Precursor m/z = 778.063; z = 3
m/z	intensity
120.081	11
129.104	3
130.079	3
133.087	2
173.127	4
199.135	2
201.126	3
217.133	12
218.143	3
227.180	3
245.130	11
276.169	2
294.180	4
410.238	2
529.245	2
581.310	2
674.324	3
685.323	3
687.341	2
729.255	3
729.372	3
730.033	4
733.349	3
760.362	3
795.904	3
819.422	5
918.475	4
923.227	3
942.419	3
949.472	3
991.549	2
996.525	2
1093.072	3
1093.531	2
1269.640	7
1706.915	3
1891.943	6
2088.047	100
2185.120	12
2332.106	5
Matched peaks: y2 +FK = 294.180 | y4 +TW = 581.310 | y6 +HT = 819.422 | y15 = 1891.943 | y17 +PV = 2088.047 | y18 +P = 2185.120 | y18 2+ = 1093.072 | b2 +FP = 245.130 | b18 2+ = 1093.531 | y1-H2O = 129.104 | y2-H2O = 276.169 | a2 = 217.133 | Imm-F = 120.081
Proposed peptide: FPPVLLRPGEEYDHTTWFK
Probability correct: 0.90
Mods: none | Elemental formula: C112H158N26O29 | Monoisotopic mass: 2331.1688 Da | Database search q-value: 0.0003 | Protein match: Galactose mutarotase (GALM, Q96C23) | Neutral mass: 2331.167 Da | Order not fixed by the main ion series: P3-V4, L5-D13, H14-T15, T16-W17

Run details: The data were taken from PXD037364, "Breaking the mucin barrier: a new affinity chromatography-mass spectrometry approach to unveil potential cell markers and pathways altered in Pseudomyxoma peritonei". Species in the dataset: Homo sapiens and Trypanosoma cruzi cruzi. The digest was prepared with trypsin. Data acquired on TripleTOF 6600.